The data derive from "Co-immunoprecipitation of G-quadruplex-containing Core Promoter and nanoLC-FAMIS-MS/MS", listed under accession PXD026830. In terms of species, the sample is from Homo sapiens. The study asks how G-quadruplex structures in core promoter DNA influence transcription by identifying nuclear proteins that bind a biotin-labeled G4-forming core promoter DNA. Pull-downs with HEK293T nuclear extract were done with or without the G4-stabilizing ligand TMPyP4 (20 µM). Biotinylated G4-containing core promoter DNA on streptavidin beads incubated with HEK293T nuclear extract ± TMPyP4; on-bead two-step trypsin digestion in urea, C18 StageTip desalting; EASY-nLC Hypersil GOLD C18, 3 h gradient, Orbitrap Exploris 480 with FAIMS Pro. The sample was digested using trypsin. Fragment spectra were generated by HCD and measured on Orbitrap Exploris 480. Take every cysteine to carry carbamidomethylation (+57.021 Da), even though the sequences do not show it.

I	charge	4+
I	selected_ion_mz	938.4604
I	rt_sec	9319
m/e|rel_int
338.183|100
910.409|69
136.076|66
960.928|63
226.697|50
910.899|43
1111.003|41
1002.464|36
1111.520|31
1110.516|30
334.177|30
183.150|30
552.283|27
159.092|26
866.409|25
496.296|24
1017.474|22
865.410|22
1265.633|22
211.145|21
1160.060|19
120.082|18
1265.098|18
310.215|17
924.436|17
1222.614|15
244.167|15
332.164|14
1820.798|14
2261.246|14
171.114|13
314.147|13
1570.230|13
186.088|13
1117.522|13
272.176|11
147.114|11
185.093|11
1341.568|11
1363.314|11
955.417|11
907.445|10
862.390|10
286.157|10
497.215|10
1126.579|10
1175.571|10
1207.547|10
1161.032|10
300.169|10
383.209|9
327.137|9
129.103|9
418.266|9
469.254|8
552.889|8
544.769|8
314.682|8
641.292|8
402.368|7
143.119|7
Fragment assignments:
- y2, 338.183
- y4, 552.283
- y7, 865.410
- y8, 1002.464
- y11, 1341.568
- y15²⁺, 910.409
- y16²⁺, 960.928
- y17²⁺, 1017.474
- y18²⁺, 1110.516
- y19²⁺, 1160.060
- y21²⁺, 1265.098
- b2, 171.114
- b3, 334.177
- b8, 924.436
- b11, 1222.614
- a2, 143.119
- internal-PI-CO, 183.150
- internal-GQ, 186.088
- internal-PI, 211.145
- internal-WI-CO, 272.176
- internal-VW, 286.157
- internal-WI, 300.169
- internal-PIV, 310.215
- internal-YY, 327.137
- internal-PYA, 332.164
- internal-PIVW, 496.296
- F immonium, 120.082
- Y immonium, 136.076
- W immonium, 159.092
- y7 13C, 866.409
Proposed peptide: GIYYQAEVLGQPIVWITPYAFSHDHPTDVDYR
Reliability: probable, 90%
Not ruled out: none found
Formula: C176H248N42O50
Calculated monoisotopic mass: 3749.8154 Da
Precursor error: -0.8 ppm
Intensity explained: 64%
Cleavages seen: 14 of 31
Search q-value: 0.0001
Protein match: Pescadillo homolog (PES1, O00541)
Protein positions: 187-218
Protein's organism: Homo sapiens
Neutral mass: 3749.812 Da